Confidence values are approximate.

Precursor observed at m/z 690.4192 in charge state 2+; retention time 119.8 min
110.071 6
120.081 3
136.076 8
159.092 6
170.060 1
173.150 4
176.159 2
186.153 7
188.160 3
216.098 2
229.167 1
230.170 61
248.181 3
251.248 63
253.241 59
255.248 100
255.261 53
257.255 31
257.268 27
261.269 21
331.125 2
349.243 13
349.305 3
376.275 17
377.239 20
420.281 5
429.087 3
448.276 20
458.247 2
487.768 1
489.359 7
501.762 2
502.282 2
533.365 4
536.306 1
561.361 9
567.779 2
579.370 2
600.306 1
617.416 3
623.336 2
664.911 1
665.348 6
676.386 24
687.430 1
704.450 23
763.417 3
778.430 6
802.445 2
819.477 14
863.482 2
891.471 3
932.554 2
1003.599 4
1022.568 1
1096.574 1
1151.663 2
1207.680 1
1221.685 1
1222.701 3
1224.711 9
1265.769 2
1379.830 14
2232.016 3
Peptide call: (+229.16)-FALN(+0.98)SQLK(+229.16) [high]
Modified residues: a TMT 6/10/11-plex tag on the N-terminus, deamidation on N4 and a TMT 6/10/11-plex tag on K8; Mass error: +0.9 ppm; Share of listed intensity explained: 36%; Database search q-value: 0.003; Neutral mass: 1378.824 Da; Residues whose order the peaks leave open: none
Ions assigned: {"Imm-F": 120.081, "intact tag": 230.170, "internal-N(+0.98)SQ": 331.125, "a1": 349.243, "y1": 376.275, "b1": 377.239, "a2": 420.281, "b2": 448.276, "y2": 489.359, "a3": 533.365, "b3": 561.361, "y3": 617.416, "b4": 676.386, "y4-17": 687.430, "y4": 704.450, "b5": 763.417, "y5-17": 802.445, "y5": 819.477, "a6": 863.482, "b6": 891.471, "y6": 932.554, "y7": 1003.599, "precursor": 1379.830}

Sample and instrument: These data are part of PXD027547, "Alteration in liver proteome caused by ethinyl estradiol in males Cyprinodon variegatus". Source organism: Cyprinodon variegatus. Experimental condition: run type: fraction series; material: liver; sex: male; TMT mix: 5 ethinyl estradiol 100 ng/L pools and 5 solvent control (DMSO) pools; time: 7 days exposure. Digestion enzyme: trypsin. Source instrument: LTQ Orbitrap Elite.